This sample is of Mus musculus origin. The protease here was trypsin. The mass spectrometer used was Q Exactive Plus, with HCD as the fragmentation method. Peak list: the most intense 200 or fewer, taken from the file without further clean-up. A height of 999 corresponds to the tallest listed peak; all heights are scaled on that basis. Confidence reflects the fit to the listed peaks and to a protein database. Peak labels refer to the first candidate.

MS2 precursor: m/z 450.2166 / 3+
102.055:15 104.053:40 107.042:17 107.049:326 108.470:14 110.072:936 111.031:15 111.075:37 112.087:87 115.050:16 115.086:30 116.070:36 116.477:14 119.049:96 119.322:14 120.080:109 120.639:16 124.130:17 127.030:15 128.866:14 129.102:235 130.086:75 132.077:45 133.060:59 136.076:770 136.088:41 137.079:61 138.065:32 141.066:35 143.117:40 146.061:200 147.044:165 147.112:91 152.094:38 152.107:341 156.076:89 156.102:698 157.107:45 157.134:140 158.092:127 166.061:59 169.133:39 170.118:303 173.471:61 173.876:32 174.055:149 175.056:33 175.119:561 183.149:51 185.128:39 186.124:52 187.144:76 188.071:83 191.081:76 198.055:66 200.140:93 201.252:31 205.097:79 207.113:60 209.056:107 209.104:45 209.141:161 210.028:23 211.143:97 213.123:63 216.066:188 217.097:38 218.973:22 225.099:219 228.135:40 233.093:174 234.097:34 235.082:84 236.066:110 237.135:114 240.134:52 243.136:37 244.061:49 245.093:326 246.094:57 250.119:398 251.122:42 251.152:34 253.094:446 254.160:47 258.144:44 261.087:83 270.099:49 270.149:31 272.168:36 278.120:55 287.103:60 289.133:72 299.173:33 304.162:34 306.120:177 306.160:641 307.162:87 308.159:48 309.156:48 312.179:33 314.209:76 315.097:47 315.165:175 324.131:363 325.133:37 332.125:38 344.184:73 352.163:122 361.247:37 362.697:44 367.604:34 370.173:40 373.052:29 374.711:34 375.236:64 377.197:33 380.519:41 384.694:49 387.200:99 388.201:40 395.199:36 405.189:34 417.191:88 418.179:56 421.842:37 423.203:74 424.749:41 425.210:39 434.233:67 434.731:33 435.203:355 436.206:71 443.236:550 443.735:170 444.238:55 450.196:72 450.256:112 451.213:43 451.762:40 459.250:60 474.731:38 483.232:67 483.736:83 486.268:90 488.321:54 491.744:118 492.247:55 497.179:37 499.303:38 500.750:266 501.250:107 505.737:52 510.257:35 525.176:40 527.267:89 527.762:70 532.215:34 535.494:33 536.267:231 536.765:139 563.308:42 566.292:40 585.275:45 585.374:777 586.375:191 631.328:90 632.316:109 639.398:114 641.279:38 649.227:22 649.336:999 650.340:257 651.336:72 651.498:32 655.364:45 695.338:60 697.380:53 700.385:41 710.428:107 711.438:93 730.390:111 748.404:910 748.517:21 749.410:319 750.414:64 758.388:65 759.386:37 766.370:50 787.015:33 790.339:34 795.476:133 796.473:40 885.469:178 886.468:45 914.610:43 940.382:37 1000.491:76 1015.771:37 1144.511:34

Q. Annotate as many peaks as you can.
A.
- 175.119: y1
- 306.160: y2
- 435.203: y3
- 649.336: y4
- 748.404: y5
- 885.469: y6
- 443.236: y6^2+
- 1000.491: y7
- 500.750: y7^2+
- 536.267: y8^2+
- 158.092: y1-NH3
- 289.133: y2-NH3
- 417.191: y3-H2O
- 418.179: y3-NH3
- 631.328: y4-H2O
- 730.390: y5-H2O
- 434.233: y6-H2O^2+
- 491.744: y7-H2O^2+
- 527.267: y8-H2O^2+
- 261.087: b2-NH3
- 332.125: b3-NH3
- 250.119: a2
- 209.141: HV-CO internal
- 225.099: DH-CO internal
- 237.135: HV internal
- 253.094: DH internal
- 314.209: VK(+86.04) internal
- 324.131: ADH internal
- 344.184: K(+86.04)E internal
- 352.163: DHV internal
- 423.203: ADHV internal
- 566.292: DHVK(+86.04) internal
- 102.055: imm. E
- 104.053: imm. M
- 110.072: imm. H
- 112.087: imm. R-NH3
- 136.076: imm. Y
- 111.075: imm. H isotope
- 137.079: imm. Y isotope
- 251.122: a2 isotope
- 307.162: y2 isotope
- 325.133: ADH internal isotope
- 434.731: y6-H2O^2+ isotope
- 436.206: y3 isotope
- 443.735: y6^2+ isotope
- 444.238: y6^2+ 2nd isotope
- 492.247: y7-H2O^2+ isotope
- 501.250: y7^2+ isotope
- 536.765: y8^2+ isotope
- 650.340: y4 isotope
- 749.410: y5 isotope
- 750.414: y5 2nd isotope
- 886.468: y6 isotope

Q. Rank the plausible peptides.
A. NYADHVK(+86.04)EMR [fairly confident]